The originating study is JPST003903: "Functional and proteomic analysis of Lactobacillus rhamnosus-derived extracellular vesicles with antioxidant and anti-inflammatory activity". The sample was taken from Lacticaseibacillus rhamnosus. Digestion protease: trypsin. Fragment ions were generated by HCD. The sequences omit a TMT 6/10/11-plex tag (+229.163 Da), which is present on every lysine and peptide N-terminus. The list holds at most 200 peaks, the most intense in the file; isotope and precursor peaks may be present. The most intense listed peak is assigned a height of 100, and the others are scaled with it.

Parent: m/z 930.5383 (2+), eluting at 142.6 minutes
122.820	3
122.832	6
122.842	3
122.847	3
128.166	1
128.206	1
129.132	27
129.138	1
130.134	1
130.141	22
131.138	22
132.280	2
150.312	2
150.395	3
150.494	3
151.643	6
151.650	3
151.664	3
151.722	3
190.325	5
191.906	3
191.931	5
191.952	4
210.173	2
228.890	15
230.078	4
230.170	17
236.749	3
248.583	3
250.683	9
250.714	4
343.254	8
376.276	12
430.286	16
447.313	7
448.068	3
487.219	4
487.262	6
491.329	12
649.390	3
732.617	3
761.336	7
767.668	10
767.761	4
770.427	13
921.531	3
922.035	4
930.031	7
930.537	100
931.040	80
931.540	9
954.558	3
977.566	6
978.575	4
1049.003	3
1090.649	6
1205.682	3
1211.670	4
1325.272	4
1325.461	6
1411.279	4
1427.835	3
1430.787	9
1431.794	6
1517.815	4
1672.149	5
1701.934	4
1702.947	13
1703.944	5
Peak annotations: tag reporter 129.132 | tag reporter 129.138 | tag reporter 130.134 | tag reporter 130.141 | tag reporter 131.138 | whole tag 230.170 | b1 343.254 | y1 376.276 | b2 430.286 | y2 447.313 | y4 649.390 | b5 770.427 | parent-H2O 2+ 921.531 | parent-H2O 2+ M+1 922.035 | parent 2+ 930.537 | parent 2+ M+1 931.040 | parent 2+ M+2 931.540 | y8 977.566 | y8 M+1 978.575 | y9 1090.649 | y10 1205.682 | y12 1430.787 | y12 M+1 1431.794 | y13 1517.815
Assignment: LSPQDIASAVAMAK
Certainty: 0.99
Modifications: only the fixed ones; Monoisotopic mass: 1859.0592 Da; Precursor error: +1.5 ppm; Matched intensity: 65%; Bond coverage: 8 of 13; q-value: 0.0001; Measured neutral mass: 1859.062 Da; Order not fixed by the main ion series: P3-Q4, A7-V10, A11-M12